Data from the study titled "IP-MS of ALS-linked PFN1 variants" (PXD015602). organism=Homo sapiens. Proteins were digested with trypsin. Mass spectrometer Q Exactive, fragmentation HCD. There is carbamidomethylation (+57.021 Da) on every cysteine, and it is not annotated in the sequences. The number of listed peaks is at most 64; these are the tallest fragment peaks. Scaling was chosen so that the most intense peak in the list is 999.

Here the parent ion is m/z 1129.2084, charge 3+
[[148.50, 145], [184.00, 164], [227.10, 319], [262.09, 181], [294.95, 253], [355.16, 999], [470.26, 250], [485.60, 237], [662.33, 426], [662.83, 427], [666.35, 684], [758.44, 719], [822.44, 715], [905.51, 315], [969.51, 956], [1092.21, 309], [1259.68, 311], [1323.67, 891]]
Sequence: ILNELAELKNEYDDLCEPEQFGVVM(ox)SSVK [tentative, 60%]
Fragment matches: [(666.35, "y6"), (822.44, "y8 +GV"), (969.51, "y9 +F"), (1323.67, "y12 +PEQ"), (662.33, "y12²⁺"), (470.26, "b4"), (758.44, "y8-CH4SO"), (905.51, "y9-CH4SO"), (227.10, "EP internal"), (355.16, "PEQ internal"), (662.83, "y12²⁺+i")]